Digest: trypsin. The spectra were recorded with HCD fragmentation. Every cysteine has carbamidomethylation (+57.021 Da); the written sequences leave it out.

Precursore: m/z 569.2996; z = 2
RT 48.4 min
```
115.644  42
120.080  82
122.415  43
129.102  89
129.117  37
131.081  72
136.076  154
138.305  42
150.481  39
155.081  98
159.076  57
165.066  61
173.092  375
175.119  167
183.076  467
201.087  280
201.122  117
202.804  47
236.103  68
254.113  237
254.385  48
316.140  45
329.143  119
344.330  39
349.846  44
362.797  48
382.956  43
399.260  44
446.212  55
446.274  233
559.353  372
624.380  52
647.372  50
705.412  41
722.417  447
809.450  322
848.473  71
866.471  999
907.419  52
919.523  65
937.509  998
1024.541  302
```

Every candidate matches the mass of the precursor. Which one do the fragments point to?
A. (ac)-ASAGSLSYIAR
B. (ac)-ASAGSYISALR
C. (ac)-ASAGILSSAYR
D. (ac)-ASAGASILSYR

The answer is B, (ac)-ASAGSYISALR.

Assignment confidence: 99%
Interpreted peaks: int. SA-CO = 131.081, imm Y = 136.076, int. SA = 159.076, a2 = 173.092, y1 = 175.119, b2-H2O = 183.076, b2 = 201.087, int. IS = 201.122, b3-H2O = 254.113, b4 = 329.143, y4 = 446.274, y5 = 559.353, y6 = 722.417, y7 = 809.450, y8 = 866.471, y9 = 937.509, y10 = 1024.541